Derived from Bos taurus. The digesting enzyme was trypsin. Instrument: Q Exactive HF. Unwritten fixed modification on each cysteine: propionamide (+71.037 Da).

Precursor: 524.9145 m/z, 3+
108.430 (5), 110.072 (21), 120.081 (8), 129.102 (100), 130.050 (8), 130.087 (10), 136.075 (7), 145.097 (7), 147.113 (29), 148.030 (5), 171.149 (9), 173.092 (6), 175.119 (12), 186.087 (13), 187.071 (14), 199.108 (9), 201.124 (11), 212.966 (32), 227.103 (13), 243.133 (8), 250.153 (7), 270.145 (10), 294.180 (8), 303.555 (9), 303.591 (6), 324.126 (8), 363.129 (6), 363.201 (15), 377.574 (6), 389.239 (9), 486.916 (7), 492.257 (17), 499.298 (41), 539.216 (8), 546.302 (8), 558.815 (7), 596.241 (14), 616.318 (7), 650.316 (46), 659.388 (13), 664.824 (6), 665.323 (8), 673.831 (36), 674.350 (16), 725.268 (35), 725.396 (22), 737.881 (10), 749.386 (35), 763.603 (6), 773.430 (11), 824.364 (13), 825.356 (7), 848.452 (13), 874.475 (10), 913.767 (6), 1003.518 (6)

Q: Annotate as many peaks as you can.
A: 110.072 H immonium, 129.102 y1-18, 130.087 y1-17, 147.113 y1, 187.071 b2, 324.126 b3, 389.239 y3, 539.216 b5, 596.241 b6, 650.316 y5, 749.386 y6, 848.452 y7

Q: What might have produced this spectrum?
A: DAHSQGEVVSCLEK (very high)

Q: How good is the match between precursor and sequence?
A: Calculated m/z 524.9156 implies an error of -2.1 ppm.

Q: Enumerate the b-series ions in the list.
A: b2, b3, b5 and b6.